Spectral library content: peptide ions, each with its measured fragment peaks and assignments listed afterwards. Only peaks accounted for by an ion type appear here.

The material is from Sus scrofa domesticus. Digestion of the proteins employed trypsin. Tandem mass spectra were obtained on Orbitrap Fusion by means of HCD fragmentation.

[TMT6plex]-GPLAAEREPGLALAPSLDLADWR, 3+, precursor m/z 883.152
<pre>
(155.0814,3) (int PG)
(159.0915,7) (imm(W))
(175.1187,15) (y1+)
(230.1700,26) (tag ion)
(259.1966,3) (a1+)
(287.1916,6) (b1+)
(344.1719,7) (y2-NH3+)
(361.1982,100) (y2+)
(413.2031,9) (int PSLD)
(462.7771,7) (b7++)
(497.3295,3) (b3+)
(527.2983,7) (b8++)
(568.3658,8) (b4+)
(639.4018,4) (b5+)
(660.3461,17) (y5+)
(660.8780,7) (b11++)
(696.3960,16) (b12++)
(752.9379,16) (b13++)
(768.4449,7) (b6+)
(788.4559,21) (b14++)
(880.4987,4) (b16++)
(907.5190,4) (b7-NH3+)
(940.5037,3) (y17++)
(994.5539,20) (b18++)
(1036.5615,9) (b8-NH3+)
(1072.5410,14) (y9+)
(1143.5812,6) (y10+)
(1144.1271,21) (b21++)
(1181.1307,4) (y22++)
</pre>
How sure: 99%

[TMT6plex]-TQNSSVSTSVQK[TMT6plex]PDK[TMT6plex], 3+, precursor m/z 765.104
<pre>
(230.1696,100) (tag ion)
(331.2173,14) (b1+)
(376.2751,57) (y1+)
(459.2763,13) (b2+)
(473.3083,12) (y4++)
(537.3402,14) (y5++)
(573.3198,13) (b3+)
(586.8737,10) (y6++)
(588.3545,73) (y3+)
(630.3909,10) (y7++)
(724.4310,8) (y9++)
(729.3719,10) (b5-H2O+)
(759.4313,20) (precursor-NH3+++)
(846.4528,10) (b6+)
(853.4759,30) (b12++)
(860.9975,8) (y12++)
(945.6097,13) (y4+)
(959.5140,27) (b14++)
(1034.5243,10) (b8+)
(1073.6665,10) (y5+)
(1348.6926,8) (b11+)
</pre>
How sure: 99%

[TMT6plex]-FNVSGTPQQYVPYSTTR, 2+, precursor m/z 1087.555
<pre>
(136.0756,9) (imm(Y))
(175.1188,30) (y1+)
(226.1185,14) (int PQ)
(230.1701,100) (tag ion)
(349.2437,27) (a1+)
(354.1772,22) (int PQQ)
(377.2389,44) (b1+)
(463.2870,17) (a2+)
(464.2466,8) (y4+)
(491.2818,77) (b2+)
(517.2407,10) (int PQQY)
(562.3555,46) (a3+)
(590.3501,41) (b3+)
(677.3821,30) (b4+)
(707.3362,24) (y6-NH3+)
(724.3627,91) (y6+)
(734.4032,32) (b5+)
(807.4563,33) (a6+)
(817.4388,7) (b6-H2O+)
(823.4305,18) (y7+)
(835.4511,76) (b6+)
(986.4947,13) (y8+)
(1060.5626,11) (b8+)
(1078.5560,13) (precursor-H2O++)
(1079.0487,30) (precursor-NH3++)
(1114.5529,8) (y9+)
(1188.6207,12) (b9+)
(1339.6642,33) (y11+)
(1351.6836,9) (b10+)
(1450.7483,9) (b11+)
</pre>
How sure: 99%

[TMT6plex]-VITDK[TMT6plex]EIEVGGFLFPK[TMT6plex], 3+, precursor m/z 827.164
<pre>
(120.0808,35) (imm(F))
(230.1701,100) (tag ion)
(301.2435,11) (a1+)
(329.2389,18) (b1+)
(376.2757,85) (y1+)
(473.3285,83) (y2+)
(572.8530,22) (b6++)
(620.3987,33) (y3+)
(658.3963,18) (b4+)
(693.9162,34) (b8++)
(800.4702,21) (b11++)
(874.0036,13) (b12++)
(874.5073,21) (b12++ M+1)
(930.5461,11) (b13++)
(931.0482,16) (b13++ M+1)
(994.5908,10) (y7+)
</pre>
How sure: 99%